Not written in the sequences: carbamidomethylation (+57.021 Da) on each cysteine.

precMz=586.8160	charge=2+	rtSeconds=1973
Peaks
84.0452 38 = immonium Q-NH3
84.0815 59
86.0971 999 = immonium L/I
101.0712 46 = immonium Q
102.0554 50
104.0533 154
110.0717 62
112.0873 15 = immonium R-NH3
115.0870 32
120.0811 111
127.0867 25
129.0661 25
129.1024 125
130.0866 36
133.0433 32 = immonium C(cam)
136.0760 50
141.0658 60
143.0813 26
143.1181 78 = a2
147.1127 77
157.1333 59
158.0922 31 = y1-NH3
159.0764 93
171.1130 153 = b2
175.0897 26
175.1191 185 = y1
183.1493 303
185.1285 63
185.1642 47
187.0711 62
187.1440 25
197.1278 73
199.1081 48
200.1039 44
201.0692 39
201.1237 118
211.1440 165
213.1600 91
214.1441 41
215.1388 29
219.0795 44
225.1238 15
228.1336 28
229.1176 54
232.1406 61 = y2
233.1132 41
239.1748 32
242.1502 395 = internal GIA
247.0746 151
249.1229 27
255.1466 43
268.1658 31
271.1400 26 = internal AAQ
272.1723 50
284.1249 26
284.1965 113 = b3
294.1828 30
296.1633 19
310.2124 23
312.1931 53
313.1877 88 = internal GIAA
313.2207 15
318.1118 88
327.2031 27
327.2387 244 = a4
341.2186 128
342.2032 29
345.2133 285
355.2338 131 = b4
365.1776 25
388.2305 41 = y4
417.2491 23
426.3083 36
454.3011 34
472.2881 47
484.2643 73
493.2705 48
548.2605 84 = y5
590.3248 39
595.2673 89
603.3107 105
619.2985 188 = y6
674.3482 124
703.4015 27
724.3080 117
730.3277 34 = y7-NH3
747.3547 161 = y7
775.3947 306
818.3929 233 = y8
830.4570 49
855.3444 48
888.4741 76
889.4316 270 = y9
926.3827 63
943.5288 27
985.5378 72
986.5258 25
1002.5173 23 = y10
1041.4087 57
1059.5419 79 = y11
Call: IGIAAQACGVGR
Certainty: almost certain
Other contenders: nothing close
Modifications: only the fixed ones; Monoisotopic mass: 1171.6132 Da; Error: +3.6 ppm; Explained intensity: 43%; Bonds covered: 10 of 11; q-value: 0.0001; From protein: Cyclohex-1-ene-1-carbonyl-CoA dehydrogenase (acdA, Q1D5U6); Position in protein: 243-254; Taxon: Myxococcus xanthus; Stretches of unproven order: G9-V10
Likely co-fragmented peptide: GEPLTAGEIER, 2+, precursor 586.30. Ions: 187.0711 b2; 284.1249 b3; 417.2491 y3; 603.3107 y5; 674.3482 y6; 775.3947 y7; 888.4741 y8; 985.5378 y9

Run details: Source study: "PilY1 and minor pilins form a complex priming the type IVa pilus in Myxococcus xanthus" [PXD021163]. The sample is from Myxococcus xanthus DK 1622. Experimental condition: strain: DK1622 derivative. Proteolysis was carried out with trypsin. Instrument used: Q Exactive.